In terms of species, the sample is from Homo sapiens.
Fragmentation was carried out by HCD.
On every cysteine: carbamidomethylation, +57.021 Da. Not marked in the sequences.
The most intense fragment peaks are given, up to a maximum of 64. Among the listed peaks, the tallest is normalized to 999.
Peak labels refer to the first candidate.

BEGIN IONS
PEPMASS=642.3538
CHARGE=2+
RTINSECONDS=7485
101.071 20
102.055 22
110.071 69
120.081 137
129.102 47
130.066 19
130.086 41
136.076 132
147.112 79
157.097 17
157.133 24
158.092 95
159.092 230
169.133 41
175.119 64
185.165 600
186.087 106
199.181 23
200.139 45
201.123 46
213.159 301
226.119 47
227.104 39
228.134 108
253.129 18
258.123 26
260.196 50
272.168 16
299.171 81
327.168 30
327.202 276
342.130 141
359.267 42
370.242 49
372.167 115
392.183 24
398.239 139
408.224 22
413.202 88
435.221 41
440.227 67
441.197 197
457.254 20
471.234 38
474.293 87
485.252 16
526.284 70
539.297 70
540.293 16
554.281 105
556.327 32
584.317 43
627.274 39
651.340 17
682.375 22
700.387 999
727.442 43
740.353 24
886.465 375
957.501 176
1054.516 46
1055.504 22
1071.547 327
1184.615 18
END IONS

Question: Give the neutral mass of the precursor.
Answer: Result 1282.693 Da; calc: (m/z − 1.00728) × 2.

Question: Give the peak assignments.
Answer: 147.112 = y1, 260.196 = y2, 359.267 = y3, 474.293 = y4, 700.387 = y6, 886.465 = y7, 957.501 = y8, 1071.547 = y9, 213.159 = b2, 327.202 = b3, 398.239 = b4, 584.317 = b5, 129.102 = y1-H2O, 130.086 = y1-NH3, 682.375 = y6-H2O, 435.221 = y7-NH3++, 1054.516 = y9-NH3, 185.165 = a2, 370.242 = a4, 556.327 = a5, 158.092 = int(NA-CO), 186.087 = int(NA), 200.139 = int(LN-CO), 227.104 = int(PE), 228.134 = int(LN), 258.123 = int(AW), 299.171 = int(LNA), 342.130 = int(PED), 372.167 = int(NAW), 441.197 = int(PEDV), 485.252 = int(LNAW), 554.281 = int(PEDVI), 102.055 = imm(E), 159.092 = imm(W)

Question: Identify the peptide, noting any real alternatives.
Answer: {"VLNAWPEDVIK": "high"}

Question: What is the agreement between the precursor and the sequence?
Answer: The m/z should be 642.3533 in theory, so the error is +0.7 ppm.